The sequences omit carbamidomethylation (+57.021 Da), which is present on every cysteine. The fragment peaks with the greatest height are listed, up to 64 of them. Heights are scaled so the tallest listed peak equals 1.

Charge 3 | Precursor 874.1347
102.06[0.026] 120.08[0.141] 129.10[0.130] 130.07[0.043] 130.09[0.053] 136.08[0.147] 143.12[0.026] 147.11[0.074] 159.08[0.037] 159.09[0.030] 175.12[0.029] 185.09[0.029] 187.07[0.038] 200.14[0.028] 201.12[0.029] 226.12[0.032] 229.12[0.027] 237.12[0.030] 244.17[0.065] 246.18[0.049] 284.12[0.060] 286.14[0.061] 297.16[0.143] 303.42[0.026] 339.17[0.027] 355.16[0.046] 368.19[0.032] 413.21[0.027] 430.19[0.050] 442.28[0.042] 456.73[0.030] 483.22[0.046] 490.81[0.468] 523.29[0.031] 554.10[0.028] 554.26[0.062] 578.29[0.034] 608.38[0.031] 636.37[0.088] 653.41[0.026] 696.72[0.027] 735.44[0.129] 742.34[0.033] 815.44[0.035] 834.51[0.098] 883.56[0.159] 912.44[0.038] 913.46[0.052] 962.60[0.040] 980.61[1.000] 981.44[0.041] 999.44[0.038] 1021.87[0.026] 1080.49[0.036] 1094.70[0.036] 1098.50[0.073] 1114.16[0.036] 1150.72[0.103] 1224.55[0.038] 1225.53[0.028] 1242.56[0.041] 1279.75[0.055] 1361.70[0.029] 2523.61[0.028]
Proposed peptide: DAPAQAGTESAVSGVEGLPPGSALLVVK - very high
Modifications: none
Chemical formula: C114H190N30O40
Theoretical neutral mass: 2619.3756 Da
Precursor error: +2.6 ppm
Share of listed intensity explained: 67%
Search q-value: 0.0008
Taxon: Mycobacterium tuberculosis
Termini: one end was not made by the enzyme
Matched peaks:
102.06,imm E
129.10,y1-H2O
130.09,y1-NH3
147.11,y1
159.08,a2
187.07,b2
201.12,int VE-CO
229.12,int VE
246.18,y2
284.12,b3
286.14,int GVE
297.16,int PAQ
339.17,int PPGS
355.16,b4
368.19,int APAQ
442.28,y9(2+)
483.22,b5
490.81,y10(2+)
523.29,int PPGSAL
554.26,b6
883.56,y9
962.60,y10-H2O
980.61,y10
981.44,b11-H2O
999.44,b11
1080.49,b12-H2O
1098.50,b12
1150.72,y12
1224.55,b14-H2O
1225.53,b14-NH3
1242.56,b14
1279.75,y13

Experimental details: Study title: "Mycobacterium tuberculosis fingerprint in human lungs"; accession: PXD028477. Species listed for the study: Homo sapiens and Mycobacterium tuberculosis H37Rv. Sample details: material: exhaled breath condensate; extract: total protein, trypsin digest. Peptides were produced with trypsin as the protease. What were the spectra measured on? Q Exactive HF-X.